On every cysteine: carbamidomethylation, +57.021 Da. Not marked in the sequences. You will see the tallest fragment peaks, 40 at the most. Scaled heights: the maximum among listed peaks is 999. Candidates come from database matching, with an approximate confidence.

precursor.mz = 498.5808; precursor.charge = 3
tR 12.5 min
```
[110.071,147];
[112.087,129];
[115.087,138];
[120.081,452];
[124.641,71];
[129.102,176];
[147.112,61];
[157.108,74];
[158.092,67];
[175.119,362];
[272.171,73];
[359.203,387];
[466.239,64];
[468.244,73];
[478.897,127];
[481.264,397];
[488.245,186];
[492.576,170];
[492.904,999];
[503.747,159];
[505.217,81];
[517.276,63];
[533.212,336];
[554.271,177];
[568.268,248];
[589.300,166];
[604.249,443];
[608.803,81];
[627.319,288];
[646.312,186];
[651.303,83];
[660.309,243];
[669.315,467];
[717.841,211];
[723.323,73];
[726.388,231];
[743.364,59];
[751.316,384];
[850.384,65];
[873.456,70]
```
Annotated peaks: imm. R-NH3 at 112.09, imm. F at 120.08, y1-H2O+ at 157.11, y1-NH3+ at 158.09, y1+ at 175.12, y3+ at 359.20, y8++ at 481.26, y4+ at 488.25, p-H2O+++ at 492.58, p-NH3+++ at 492.90, b8++ at 503.75, a4+ at 505.22, b4+ at 533.21, b9++ at 568.27, y10++ at 589.30, b5+ at 604.25, y5-NH3+ at 627.32, b11-H2O++ at 651.30, b11++ at 660.31, y11++ at 669.32, a6+ at 723.32, y6-NH3+ at 726.39, b6+ at 751.32, b7+ at 850.38, y7-NH3+ at 873.46
First choice: RCSEAFVREPSR - 99%
Mods: only the fixed ones | Formula: C61H100N22O20S | Calculated mass: 1492.7205 Da | Error: +0.1 ppm | Cleavages seen: 9 of 11 | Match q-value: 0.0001 | Source protein: Carnitine O-palmitoyltransferase 2, mitochondrial (CPT2, P23786) | Protein positions: 511-522

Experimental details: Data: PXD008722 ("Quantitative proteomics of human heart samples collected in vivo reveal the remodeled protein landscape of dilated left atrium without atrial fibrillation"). Sample origin: Homo sapiens. Sample details: material: right atrium biopsy; clinical group: mitral valve regurgitation; fraction: 9. Cleaved with trypsin. Run on Q Exactive, fragmented with HCD.